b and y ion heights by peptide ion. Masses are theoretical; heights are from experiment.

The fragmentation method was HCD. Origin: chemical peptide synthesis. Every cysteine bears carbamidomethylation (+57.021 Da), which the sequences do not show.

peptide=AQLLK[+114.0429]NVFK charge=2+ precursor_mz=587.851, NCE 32
147.113|150 <y1+> / 200.103|990 <b2+> / 294.181|190 <y2+> / 313.187|270 <b3+>
393.250|60 <y3+> / 426.271|20 <b4+> / 431.761|30 <y6++> / 488.303|70 <y7++>
507.293|240 <y4+> / 552.332|20 <y8++> / 668.409|20 <b5+> / 749.430|500 <y5+>
782.452|10 <b6+> / 862.515|620 <y6+> / 881.520|30 <b7+> / 975.599|1000 <y7+>

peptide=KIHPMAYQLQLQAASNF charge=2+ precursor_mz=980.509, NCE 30
280.129|260 <y2+> / 367.161|140 <y3+> / 379.245|540 <b3+> / 438.198|60 <y4+>
485.252|80 <b8++> / 509.235|140 <y5+> / 541.794|180 <b9++> / 605.824|580 <b10++>
607.338|120 <b5+> / 637.294|160 <y6+> / 662.366|480 <b11++> / 678.376|200 <b6+>
726.395|660 <b12++> / 750.378|60 <y7+> / 761.914|1000 <b13++> / 797.432|640 <b14++>
840.948|220 <b15++> / 841.439|280 <b7+> / 969.497|320 <b8+> / 1082.582|460 <b9+>
1210.640|520 <b10+> / 1323.724|420 <b11+> / 1451.783|200 <b12+> / 1522.820|100 <b13+>

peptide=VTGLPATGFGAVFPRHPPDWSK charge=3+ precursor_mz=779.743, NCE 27
147.113|40 <y1+> / 201.123|70 <b2+> / 258.145|90 <b3+> / 371.229|60 <b4+>
420.224|30 <y3+> / 632.304|20 <y5+> / 683.357|30 <y11++> / 729.357|70 <y6+>
747.386|40 <y13++> / 849.431|60 <y15++> / 899.955|100 <y16++> / 935.473|70 <y17++>
984.000|1000 <y18++> / 1069.052|100 <y20++> / 1119.569|50 <y9+> / 1266.638|30 <y10+>
1493.765|20 <y13+>

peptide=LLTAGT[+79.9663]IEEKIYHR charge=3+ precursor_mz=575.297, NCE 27
175.119|40 <y1+> / 227.175|220 <b2+> / 312.178|20 <y2+> / 328.223|30 <b3+>
423.235|20 <y6++> / 475.241|50 <y3+> / 487.756|20 <y7++> / 544.298|40 <y8++>
588.325|40 <y4+> / 663.316|80 <y10++> / 698.835|150 <y11++> / 716.420|30 <y5+>
749.359|1000 <y12++> / 805.901|140 <y13++> / 845.463|30 <y6+> / 974.505|40 <y7+>
1087.589|20 <y8+>

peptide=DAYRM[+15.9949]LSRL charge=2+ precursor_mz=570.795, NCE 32
132.102|87 <y1+> / 187.071|152 <b2+> / 288.203|87 <y2+> / 350.135|43 <b3+>
375.235|196 <y3+> / 477.763|43 <y7++> / 488.319|196 <y4+> / 505.248|304 <b8++>
506.236|196 <b4+> / 513.282|1000 <y8++> / 635.354|130 <y5+> / 653.271|43 <b5+>
766.355|87 <b6+> / 853.387|87 <b7+> / 954.519|43 <y7+>

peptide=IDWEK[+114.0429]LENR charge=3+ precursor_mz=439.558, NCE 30
175.119|150 <y1+> / 229.118|290 <b2+> / 289.162|530 <y2+> / 387.217|140 <y5++>
415.198|80 <b3+> / 418.204|790 <y3+> / 451.738|40 <y6++> / 531.289|1000 <y4+>
544.240|70 <b4+> / 544.778|200 <y7++> / 602.291|80 <y8++> / 773.426|500 <y5+>
786.378|50 <b5+> / 902.469|510 <y6+>

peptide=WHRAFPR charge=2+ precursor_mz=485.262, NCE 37
175.119|1000 <y1+> / 272.172|240 <y2+> / 323.693|180 <y5++> / 324.146|530 <b2+>
349.680|150 <b5++> / 392.222|480 <y6++> / 398.206|70 <b6++> / 419.240|130 <y3+>
480.247|200 <b3+> / 490.277|800 <y4+> / 551.284|130 <b4+> / 646.378|70 <y5+>
698.352|410 <b5+> / 795.405|110 <b6+>

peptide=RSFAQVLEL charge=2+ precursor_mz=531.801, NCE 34
132.102|220 <y1+> / 231.627|20 <b4++> / 244.140|70 <b2+> / 261.145|50 <y2+>
295.656|120 <b5++> / 345.190|60 <b6++> / 374.229|10 <y3+> / 391.209|30 <b3+>
462.246|100 <b4+> / 590.305|730 <b5+> / 689.373|1000 <b6+> / 802.457|490 <b7+>
931.500|290 <b8+>